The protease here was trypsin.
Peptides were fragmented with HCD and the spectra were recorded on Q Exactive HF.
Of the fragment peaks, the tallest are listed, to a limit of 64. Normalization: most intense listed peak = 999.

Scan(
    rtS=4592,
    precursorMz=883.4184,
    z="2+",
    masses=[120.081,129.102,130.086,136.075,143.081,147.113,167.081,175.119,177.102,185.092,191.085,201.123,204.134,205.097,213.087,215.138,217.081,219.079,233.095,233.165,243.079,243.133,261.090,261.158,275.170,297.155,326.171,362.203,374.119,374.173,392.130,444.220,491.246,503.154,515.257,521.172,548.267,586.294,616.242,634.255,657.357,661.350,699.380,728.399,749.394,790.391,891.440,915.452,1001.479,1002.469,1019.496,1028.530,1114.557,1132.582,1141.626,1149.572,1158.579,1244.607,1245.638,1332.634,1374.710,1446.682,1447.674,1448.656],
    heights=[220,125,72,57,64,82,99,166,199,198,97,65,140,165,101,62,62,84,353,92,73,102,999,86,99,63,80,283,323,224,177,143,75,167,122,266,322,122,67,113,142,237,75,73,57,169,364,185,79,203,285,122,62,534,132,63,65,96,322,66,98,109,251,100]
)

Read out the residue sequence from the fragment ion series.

The precursor ion at m/z 883.4184 carries charge 2+, so its neutral mass is 1764.822 Da.

From a start of water plus a proton (19.018), the y ions read from the C-terminal end:
y1 147.113: +128.095 = K
y2 204.134: +57.021 = G
y3 275.170: +71.036 = A
y4 362.203: +87.033 = S
y5 491.246: +129.043 = E
y6 548.267: +57.021 = G
y7 661.350: +113.083 = L/I
y8 790.391: +129.041 = E
y9 891.440: +101.049 = T
y10 1019.496: +128.056 = Q
y11 1132.582: +113.086 = L/I
y13 1374.710: +242.128 = a mass that would fit E + L/I, or K + N
Remainder from the last y ion to MH+: 391.12 = an unread stretch

Here is the b series, read from the N-terminus and starting from a proton (1.007):
b2 261.090: +260.083 = a mass that would fit E + M
b3 392.130: +131.040 = M
b4 521.172: +129.042 = E
b5 634.255: +113.083 = L/I

These singly charged ions give only part of the sequence: <gap 260.083>MELLQTELGESAGK. L is written for L/I.

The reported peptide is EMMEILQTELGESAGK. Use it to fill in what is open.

260.083 Da is EM, whose residues add up to 260.083.
Total: 1764.827 Da calculated, 1764.822 Da from the precursor.

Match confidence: 99%
Peak annotations: 147.113 (y1 +K) | 204.134 (y2 +G) | 275.170 (y3 +A) | 362.203 (y4 +S) | 491.246 (y5 +E) | 548.267 (y6 +G) | 661.350 (y7 +L) | 790.391 (y8 +E) | 891.440 (y9 +T) | 1019.496 (y10 +Q) | 1132.582 (y11 +L) | 1374.710 (y13 +EI) | 261.090 (b2 +EM) | 392.130 (b3 +M) | 521.172 (b4 +E) | 634.255 (b5 +I) | 129.102 (y1-H2O) | 130.086 (y1-NH3) | 1001.479 (y10-H2O) | 1002.469 (y10-NH3) | 243.079 (b2-H2O) | 374.119 (b3-H2O) | 616.242 (b5-H2O) | 233.095 (a2) | 215.138 (internal EI-CO) | 217.081 (internal ES) | 243.133 (internal EI) | 374.173 (internal MEI)